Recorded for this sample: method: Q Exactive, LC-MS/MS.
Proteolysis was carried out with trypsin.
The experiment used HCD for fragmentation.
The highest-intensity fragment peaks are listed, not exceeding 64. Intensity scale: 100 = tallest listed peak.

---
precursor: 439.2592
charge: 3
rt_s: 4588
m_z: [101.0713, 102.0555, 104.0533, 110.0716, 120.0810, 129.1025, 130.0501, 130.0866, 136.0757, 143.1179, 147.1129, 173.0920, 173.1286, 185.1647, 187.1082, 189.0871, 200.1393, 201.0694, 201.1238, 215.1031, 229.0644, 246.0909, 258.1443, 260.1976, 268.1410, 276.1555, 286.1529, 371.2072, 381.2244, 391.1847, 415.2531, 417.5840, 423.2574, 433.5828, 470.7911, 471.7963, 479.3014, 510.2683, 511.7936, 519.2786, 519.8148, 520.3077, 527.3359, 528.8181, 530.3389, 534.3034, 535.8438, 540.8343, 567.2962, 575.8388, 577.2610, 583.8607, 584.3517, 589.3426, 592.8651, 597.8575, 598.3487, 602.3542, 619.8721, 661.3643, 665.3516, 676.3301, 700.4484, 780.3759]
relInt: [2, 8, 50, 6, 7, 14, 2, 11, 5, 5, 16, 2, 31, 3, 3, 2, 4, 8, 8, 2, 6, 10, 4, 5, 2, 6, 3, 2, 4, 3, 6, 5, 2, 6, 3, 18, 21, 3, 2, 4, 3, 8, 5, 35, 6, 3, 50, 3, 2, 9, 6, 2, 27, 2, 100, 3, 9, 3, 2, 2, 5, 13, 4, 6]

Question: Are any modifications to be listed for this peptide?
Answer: Nope.

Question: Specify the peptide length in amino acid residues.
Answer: Peptide length = 11 residues.

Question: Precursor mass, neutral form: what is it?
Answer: Subtract 1.00728 from the m/z and multiply the result by 3: 1314.756 Da.

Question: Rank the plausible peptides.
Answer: MNLTRGINLRK
Estimated confidence: 99%

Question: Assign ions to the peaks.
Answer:
- 147.1129: y1
- 530.3389: y4
- 700.4484: y6
- 479.3014: y8++
- 535.8438: y9++
- 592.8651: y10++
- 246.0909: b2
- 129.1025: y1-H2O
- 130.0866: y1-NH3
- 200.1393: y3-NH3++
- 470.7911: y8-NH3++
- 527.3359: y9-NH3++
- 583.8607: y10-H2O++
- 584.3517: y10-NH3++
- 229.0644: b2-NH3
- 433.5828: p-NH3+++
- 104.0533: Imm-M

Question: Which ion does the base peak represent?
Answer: That's y10++ at m/z 592.8651, in other words the last 10 residues (NLTRGINLRK), charge 2+.

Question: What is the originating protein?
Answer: 26S proteasome regulatory subunit 8 (PSMC5, P62195), residues 336 to 346.